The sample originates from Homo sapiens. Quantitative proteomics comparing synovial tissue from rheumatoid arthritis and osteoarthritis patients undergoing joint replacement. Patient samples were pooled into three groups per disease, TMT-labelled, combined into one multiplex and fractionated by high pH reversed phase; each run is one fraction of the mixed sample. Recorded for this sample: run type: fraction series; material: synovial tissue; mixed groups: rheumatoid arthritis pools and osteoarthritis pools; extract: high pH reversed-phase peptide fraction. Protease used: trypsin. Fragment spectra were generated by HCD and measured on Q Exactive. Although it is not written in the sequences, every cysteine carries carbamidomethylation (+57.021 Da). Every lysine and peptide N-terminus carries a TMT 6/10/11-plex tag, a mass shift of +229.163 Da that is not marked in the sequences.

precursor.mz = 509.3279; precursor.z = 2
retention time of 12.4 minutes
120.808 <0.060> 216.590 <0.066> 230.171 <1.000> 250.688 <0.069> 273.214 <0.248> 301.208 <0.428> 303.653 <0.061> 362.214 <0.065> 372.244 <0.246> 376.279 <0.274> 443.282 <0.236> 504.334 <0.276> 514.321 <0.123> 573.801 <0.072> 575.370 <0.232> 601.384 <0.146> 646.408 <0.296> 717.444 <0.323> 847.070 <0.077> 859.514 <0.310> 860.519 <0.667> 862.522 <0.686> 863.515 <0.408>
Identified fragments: y1 = 376.279; y3 = 504.334; y4 = 575.370; y5 = 646.408; y6 = 717.444; b1 = 301.208; b2 = 372.244; b3 = 443.282; b4 = 514.321; a1 = 273.214; whole tag = 230.171
First choice: AAAAGAK
Reliability: 99%
Precursor error: +2.8 ppm | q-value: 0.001 | Source protein: Histone H1.4 (H1-4, P10412) | Position in protein: 162-168 | Protein's organism: Homo sapiens | Peptide ends: one end was not made by the enzyme